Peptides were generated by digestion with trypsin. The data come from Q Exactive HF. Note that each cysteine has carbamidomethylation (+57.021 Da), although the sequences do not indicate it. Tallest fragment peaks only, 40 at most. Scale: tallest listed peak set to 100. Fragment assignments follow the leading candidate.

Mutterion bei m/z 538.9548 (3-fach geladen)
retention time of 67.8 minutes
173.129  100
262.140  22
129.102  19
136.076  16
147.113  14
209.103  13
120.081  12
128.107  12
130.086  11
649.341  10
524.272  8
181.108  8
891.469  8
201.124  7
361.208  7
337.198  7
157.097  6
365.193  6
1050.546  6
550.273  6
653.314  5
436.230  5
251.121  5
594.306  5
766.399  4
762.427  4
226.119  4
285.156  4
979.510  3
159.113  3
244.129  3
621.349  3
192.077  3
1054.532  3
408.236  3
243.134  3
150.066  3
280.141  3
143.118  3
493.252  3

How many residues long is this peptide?
A total of 15 residues.

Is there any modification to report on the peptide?
The answer is no.

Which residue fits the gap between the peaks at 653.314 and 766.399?
Gap 113.085: leucine or isoleucine (L/I), residue mass 113.084.

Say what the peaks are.
y1 at 147.11, y2 at 262.14, y3 at 361.21, y3^2 at 181.11, y4 at 524.27, y5 at 653.31, y6 at 766.40, y8 at 979.51, y9 at 1050.55, y10^2 at 594.31, b2 at 201.12, y1-H2O at 129.10, y1-NH3 at 130.09, y2-H2O at 244.13, a2 at 173.13, internal GV at 157.10, internal AH at 209.10, internal IE at 243.13, internal AHA at 280.14, internal ANV at 285.16, internal GVAH at 365.19, imm(Y) at 136.08

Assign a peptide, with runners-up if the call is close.
SIGVAHANVIEYVDK (high, 99%)

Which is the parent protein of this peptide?
DegV domain-containing protein SAV1425 (SAV1425, P67370), residues 226 to 240.

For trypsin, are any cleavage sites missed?
No, none.

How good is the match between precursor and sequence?
theoretical_mz=538.9544; error=+0.8 ppm.